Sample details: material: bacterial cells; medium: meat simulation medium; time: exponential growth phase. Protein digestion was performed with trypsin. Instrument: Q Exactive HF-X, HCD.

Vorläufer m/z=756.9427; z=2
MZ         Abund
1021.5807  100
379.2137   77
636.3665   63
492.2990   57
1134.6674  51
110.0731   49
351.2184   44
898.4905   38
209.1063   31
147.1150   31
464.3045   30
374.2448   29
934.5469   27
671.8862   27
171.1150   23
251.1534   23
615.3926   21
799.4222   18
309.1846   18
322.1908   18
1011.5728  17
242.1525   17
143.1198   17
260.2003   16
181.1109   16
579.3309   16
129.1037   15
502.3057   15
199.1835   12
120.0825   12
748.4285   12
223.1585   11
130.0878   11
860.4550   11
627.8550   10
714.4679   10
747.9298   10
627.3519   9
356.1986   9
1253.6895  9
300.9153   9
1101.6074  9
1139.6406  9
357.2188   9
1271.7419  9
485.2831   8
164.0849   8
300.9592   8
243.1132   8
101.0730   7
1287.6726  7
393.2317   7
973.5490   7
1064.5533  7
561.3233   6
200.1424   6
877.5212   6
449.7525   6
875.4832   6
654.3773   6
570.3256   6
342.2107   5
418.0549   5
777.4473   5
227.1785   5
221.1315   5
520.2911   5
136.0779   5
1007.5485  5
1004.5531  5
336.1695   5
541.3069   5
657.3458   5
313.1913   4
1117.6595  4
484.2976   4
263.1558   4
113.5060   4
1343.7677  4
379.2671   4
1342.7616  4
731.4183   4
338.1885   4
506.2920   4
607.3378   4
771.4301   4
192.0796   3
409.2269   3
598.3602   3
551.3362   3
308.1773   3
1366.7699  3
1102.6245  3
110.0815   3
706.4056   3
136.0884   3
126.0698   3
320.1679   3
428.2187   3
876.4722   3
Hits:
- AVAHLSGYVLQNIK (secure, 99%)
Modified residues: none; Calculated mass: 1511.8460 Da; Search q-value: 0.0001; Observed mass: 1511.871 Da; Residues whose order the peaks leave open: A1-V2
Peak labels:
m/z 101.0730: Q immonium
m/z 110.0731: H immonium
m/z 129.1037: y1-H2O
m/z 130.0878: y1-NH3
m/z 136.0779: Y immonium
m/z 143.1198: a2
m/z 147.1150: y1
m/z 171.1150: b2
m/z 181.1109: int(AH-CO)
m/z 209.1063: int(AH)
m/z 223.1585: int(HL-CO)
m/z 242.1525: b3
m/z 243.1132: int(QN)
m/z 251.1534: int(HL)
m/z 260.2003: y2
m/z 308.1773: int(VAH)
m/z 322.1908: int(AHL)
m/z 338.1885: int(HLS)
m/z 351.2184: a4
m/z 356.1986: int(LQN)
m/z 357.2188: y3-NH3
m/z 374.2448: y3
m/z 379.2137: b4
m/z 409.2269: int(AHLS)
m/z 449.7525: b9++
m/z 464.3045: a5
m/z 484.2976: y4-H2O
m/z 485.2831: y4-NH3
m/z 492.2990: b5
m/z 502.3057: y4
m/z 506.2920: b10++
m/z 551.3362: a6
m/z 561.3233: b6-H2O
m/z 570.3256: b11++
m/z 579.3309: b6
m/z 598.3602: y5-NH3
m/z 615.3926: y5
m/z 627.8550: y11-NH3++
m/z 636.3665: y11++
m/z 671.8862: y12++
m/z 714.4679: y6
m/z 747.9298: precursor-H2O++
m/z 748.4285: precursor-NH3++
m/z 771.4301: a8
m/z 799.4222: b8
m/z 877.5212: y7
m/z 898.4905: b9
m/z 934.5469: y8
m/z 1004.5531: y9-NH3
m/z 1011.5728: b10
m/z 1021.5807: y9
m/z 1134.6674: y10
m/z 1139.6406: b11
m/z 1253.6895: b12
m/z 1342.7616: y12
m/z 1343.7677: y12 13C
m/z 1366.7699: b13